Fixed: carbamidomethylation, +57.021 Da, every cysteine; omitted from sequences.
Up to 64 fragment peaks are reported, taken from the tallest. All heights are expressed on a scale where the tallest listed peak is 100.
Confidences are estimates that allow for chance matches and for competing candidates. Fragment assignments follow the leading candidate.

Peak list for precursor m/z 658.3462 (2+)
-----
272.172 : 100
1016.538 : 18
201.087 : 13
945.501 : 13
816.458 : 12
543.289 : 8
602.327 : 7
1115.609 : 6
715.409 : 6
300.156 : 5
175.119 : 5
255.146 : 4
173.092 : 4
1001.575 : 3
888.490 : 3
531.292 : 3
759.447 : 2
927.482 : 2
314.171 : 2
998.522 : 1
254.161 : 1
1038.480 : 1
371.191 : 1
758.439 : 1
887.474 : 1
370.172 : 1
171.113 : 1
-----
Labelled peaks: 175.119 -> y1 | 531.292 -> y4 | 602.327 -> y5 | 715.409 -> y6 | 816.458 -> y7 | 945.501 -> y8 | 1016.538 -> y9 | 1115.609 -> y10 | 201.087 -> b2 | 300.156 -> b3 | 371.191 -> b4 | 927.482 -> y8-H2O | 998.522 -> y9-H2O | 173.092 -> a2 | 171.113 -> int VA
Hits:
- AEVAETLANLER	0.99
Mods: none; Bonds covered: 8 of 11; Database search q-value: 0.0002; Neutral mass: 1314.678 Da; Residues the ladder does not order: A1-E2, N9-E11

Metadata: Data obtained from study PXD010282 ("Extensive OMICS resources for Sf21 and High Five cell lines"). The study's record names Spodoptera frugiperda and Trichoplusia ni. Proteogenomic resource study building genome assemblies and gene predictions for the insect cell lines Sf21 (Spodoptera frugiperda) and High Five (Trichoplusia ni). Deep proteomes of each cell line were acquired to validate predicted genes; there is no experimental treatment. The sample: strain: High Five; material: cells; extract: tryptic peptides, high pH reversed-phase prefractionated; method: MaxQuant Andromeda peak list, HCD FTMS. The protease here was trypsin. The software merged each recognised isotope cluster into one peak at charge 1.